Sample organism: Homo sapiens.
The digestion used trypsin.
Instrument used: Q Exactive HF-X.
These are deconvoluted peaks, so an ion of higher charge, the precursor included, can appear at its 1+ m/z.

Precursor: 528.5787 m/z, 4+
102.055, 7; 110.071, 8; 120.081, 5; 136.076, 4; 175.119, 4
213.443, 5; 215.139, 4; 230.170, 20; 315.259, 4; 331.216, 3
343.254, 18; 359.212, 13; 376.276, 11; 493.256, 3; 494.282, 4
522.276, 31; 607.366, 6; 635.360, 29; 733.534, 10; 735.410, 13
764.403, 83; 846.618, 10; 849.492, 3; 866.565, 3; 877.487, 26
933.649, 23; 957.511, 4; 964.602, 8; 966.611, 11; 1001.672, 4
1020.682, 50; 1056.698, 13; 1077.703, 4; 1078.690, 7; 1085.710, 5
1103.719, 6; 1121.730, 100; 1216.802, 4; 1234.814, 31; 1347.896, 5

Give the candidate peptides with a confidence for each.
[+229.1629]-EYIEIITSSIK[+229.1629]K[+229.1629] - 99%

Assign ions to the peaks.
376.276  y1
733.534  y2
846.618  y3
933.649  y4
1020.682  y5
1121.730  y6
1234.814  y7
1347.896  y8
359.212  b1
522.276  b2
635.360  b3
764.403  b4
877.487  b5
1103.719  y6-H2O
1216.802  y7-H2O
331.216  a1
494.282  a2
607.366  a3
849.492  a5
215.139  int(IT)
102.055  imm. E
136.076  imm. Y
230.170  intact tag